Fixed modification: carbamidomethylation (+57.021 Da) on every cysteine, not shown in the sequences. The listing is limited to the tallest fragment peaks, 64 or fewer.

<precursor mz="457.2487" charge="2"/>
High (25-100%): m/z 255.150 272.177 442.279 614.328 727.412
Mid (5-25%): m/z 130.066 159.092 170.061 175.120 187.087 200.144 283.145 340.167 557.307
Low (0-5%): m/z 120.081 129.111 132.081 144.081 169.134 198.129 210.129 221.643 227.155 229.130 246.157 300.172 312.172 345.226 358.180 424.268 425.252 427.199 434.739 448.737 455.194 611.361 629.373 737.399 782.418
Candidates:
#1 WLGDPVAR | 99%
Modified residues: none
Precursor mass error: +1.2 ppm
Explained intensity: 72%
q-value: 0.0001
Protein: ATP-dependent DNA helicase protein (mgpS, Q2K320)
What each peak is: y4 442.279, y6 614.328, a2 272.177, y7 727.412, immonium W 159.092, y1 175.120, y5 557.307, b2 300.172, y4-NH3 425.252, y4++ 221.643, p-NH3++ 448.737, y2 246.157, y3 345.226, y4-H2O 424.268, y2-NH3 229.130

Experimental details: The sample is from Rhizobium etli CFN 42. Recorded for this sample: strain: CFN42; material: free-living cells; setting: free-living culture; time: 6 h growth; medium: minimal medium with ammonium chloride and succinate. The peptides result from digestion with trypsin. Instrument: LTQ (fragmentation by HCD).